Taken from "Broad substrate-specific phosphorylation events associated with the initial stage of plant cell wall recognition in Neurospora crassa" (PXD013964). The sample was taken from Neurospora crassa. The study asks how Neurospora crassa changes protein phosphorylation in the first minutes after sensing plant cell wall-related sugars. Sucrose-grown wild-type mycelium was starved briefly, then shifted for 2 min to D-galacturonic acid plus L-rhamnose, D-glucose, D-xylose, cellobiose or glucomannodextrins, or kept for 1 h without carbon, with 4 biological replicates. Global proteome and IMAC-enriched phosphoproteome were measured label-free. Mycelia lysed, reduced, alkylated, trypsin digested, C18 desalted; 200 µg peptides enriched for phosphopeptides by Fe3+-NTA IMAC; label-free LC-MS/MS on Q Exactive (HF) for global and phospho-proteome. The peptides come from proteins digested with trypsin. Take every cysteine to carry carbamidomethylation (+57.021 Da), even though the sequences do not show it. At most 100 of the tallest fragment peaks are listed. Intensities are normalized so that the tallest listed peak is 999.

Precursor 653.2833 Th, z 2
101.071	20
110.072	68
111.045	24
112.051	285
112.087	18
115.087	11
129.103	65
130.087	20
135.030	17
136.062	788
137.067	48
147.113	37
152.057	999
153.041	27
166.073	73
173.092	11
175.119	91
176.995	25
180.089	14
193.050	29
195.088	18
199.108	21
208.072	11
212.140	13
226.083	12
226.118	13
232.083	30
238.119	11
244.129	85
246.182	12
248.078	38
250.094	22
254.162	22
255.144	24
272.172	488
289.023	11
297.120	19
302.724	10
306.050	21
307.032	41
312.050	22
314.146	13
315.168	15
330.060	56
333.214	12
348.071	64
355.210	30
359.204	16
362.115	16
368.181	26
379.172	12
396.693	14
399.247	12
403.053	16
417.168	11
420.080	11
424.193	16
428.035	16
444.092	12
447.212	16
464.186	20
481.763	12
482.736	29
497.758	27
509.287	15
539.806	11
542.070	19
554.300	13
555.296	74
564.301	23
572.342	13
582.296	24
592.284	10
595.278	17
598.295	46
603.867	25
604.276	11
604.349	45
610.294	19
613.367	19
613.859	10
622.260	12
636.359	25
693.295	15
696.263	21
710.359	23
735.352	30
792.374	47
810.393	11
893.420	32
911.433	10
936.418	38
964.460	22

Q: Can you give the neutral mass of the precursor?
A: 1304.552 Da. Working: subtract the proton mass 1.00728 from the m/z, then multiply by 2.

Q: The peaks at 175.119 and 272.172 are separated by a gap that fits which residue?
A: Here the gap is 97.053, a match for proline (P) with its residue mass of 97.053.

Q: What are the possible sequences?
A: SGVATGHGADT[+79.9663]PR, almost certain, 99%

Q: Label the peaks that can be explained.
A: [(272.172, "y2"), (175.119, "y1"), (244.129, "b3"), (110.072, "Imm-H"), (792.374, "y8-H3PO4"), (598.295, "y6-H3PO4"), (936.418, "b11-H3PO4"), (893.420, "y9-H3PO4"), (355.210, "y3-H3PO4"), (735.352, "y7-H3PO4"), (482.736, "y10-H3PO4²⁺"), (368.181, "y7-H3PO4²⁺"), (582.296, "a7"), (255.144, "y2-NH3"), (964.460, "y10-H3PO4"), (254.162, "y2-H2O"), (610.294, "b7"), (112.087, "Imm-R-NH3"), (447.212, "y9-H3PO4²⁺"), (315.168, "b4"), (396.693, "y8-H3PO4²⁺"), (226.118, "b3-H2O"), (417.168, "y7²⁺"), (592.284, "b7-H2O")]

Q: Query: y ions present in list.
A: y1, y2 and y7.

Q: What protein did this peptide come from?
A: Peroxin-26 Pex26-Penicillium chrysogenum (pex26, Q7RZL8), residues 229 to 241.

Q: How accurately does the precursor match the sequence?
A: theoretical_mz=653.2828; error=+0.8 ppm.